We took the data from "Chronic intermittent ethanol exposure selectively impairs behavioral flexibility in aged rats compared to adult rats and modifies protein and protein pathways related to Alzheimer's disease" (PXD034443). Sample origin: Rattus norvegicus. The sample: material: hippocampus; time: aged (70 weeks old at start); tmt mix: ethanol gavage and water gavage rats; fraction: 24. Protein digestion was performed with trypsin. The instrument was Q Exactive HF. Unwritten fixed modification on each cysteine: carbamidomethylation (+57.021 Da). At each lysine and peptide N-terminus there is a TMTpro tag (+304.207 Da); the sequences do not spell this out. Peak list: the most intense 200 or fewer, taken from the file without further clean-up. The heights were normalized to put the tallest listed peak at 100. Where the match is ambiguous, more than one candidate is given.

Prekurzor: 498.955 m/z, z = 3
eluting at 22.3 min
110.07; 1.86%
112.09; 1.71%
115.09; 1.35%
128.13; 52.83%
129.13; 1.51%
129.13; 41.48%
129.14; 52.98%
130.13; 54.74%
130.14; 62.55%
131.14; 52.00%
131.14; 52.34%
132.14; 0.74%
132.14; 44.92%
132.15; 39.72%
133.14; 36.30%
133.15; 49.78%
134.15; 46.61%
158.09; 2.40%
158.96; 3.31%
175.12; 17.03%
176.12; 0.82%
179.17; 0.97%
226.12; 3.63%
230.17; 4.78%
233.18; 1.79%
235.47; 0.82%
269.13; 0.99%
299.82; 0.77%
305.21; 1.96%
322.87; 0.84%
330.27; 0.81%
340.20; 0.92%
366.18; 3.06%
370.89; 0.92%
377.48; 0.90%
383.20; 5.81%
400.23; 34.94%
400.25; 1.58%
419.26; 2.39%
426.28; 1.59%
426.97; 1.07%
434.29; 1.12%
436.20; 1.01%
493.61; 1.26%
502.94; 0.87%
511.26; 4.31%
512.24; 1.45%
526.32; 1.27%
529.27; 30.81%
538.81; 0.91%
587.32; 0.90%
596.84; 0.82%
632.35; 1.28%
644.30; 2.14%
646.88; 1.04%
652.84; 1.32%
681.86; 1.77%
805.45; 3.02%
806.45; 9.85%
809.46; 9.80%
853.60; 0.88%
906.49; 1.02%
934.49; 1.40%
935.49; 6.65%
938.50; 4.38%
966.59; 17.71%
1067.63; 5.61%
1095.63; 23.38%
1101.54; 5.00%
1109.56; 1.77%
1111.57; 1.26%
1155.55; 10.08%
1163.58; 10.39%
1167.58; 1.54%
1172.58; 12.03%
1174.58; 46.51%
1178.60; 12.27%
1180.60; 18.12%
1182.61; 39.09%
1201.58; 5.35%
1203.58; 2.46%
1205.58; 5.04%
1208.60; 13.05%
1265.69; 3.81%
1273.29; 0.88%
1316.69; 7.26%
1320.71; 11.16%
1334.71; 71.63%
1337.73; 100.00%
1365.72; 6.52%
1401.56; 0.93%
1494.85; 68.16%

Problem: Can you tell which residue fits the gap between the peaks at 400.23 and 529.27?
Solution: The interval measures 129.04 and matches glutamate (E), residue mass 129.04.

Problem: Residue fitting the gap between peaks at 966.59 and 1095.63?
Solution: Gap: 129.04 | Match: glutamate (E) | Residue mass: 129.04

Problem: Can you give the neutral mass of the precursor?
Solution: The calculation (m/z − 1.00728) × 3 returns 1493.843 Da.

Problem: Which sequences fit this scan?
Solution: NKDEPQR
Chance of being right: 0.99

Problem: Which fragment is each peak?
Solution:
y1 175.12
y3 400.23
y4 529.27
y5 644.30
y6^2+ 538.81
b1 419.26
b2^2+ 426.28
b3 966.59
b4 1095.63
b5^2+ 596.84
y1-17 158.09
y3-17 383.20
y4-18 511.26
y4-17 512.24
a4 1067.63
precursor 1494.85
Imm-R-17 112.09
cleaved tag 305.21
reporter ion 128.13
reporter ion 129.13
reporter ion 129.13
reporter ion 129.14
reporter ion 130.13
reporter ion 130.14
reporter ion 131.14
reporter ion 131.14
reporter ion 132.14
reporter ion 132.14
reporter ion 132.15
reporter ion 133.14
reporter ion 133.15
reporter ion 134.15
y1 iso1 176.12

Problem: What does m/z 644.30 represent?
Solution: It is y5 at m/z 644.30: the last 5 residues (DEPQR), charge 1+.

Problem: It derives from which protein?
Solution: CD9 antigen (Cd9, P40241), residues 132 to 138; number of other genes with the same peptide: 1.

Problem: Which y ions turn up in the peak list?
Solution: y1, y3, y4, y5 and y6.